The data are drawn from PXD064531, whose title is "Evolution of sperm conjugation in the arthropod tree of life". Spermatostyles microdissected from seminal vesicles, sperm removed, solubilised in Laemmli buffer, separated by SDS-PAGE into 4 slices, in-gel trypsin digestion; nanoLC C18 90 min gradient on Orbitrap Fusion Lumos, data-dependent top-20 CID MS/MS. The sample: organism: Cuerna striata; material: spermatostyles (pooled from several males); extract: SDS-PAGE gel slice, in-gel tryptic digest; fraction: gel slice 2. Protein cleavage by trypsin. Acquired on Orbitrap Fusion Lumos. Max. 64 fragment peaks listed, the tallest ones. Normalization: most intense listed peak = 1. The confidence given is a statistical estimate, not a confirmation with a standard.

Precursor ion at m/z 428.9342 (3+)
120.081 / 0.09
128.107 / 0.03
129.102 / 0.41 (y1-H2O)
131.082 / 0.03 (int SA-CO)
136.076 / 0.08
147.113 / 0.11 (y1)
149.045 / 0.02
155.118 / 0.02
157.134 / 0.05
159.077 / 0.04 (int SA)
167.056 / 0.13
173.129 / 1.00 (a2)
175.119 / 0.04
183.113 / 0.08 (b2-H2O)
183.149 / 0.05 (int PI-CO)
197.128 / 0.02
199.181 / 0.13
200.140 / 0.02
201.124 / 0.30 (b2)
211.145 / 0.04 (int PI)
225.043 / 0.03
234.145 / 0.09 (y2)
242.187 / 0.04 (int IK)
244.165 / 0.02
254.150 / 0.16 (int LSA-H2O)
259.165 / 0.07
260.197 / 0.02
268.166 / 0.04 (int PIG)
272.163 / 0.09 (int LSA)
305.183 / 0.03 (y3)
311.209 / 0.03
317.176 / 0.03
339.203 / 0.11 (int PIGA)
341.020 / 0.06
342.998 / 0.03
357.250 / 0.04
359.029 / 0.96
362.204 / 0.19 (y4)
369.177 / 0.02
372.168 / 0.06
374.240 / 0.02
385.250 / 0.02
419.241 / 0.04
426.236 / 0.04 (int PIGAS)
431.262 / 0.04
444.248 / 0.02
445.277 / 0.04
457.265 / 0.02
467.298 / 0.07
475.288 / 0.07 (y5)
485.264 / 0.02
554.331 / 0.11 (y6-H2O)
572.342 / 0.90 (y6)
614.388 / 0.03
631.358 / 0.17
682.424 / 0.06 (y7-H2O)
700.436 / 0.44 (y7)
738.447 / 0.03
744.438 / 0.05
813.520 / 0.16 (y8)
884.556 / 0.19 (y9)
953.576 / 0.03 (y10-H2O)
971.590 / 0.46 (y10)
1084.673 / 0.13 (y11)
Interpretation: SLLSAIKPIGASK
How sure: 99%
Other candidates: none in contention
Mods: none
Chemical formula: C58H105N15O17
Intensity explained: 67%
Backbone bonds with an ion: 11 of 12
Observed mass: 1283.781 Da
Residues the ladder does not order: S1-L2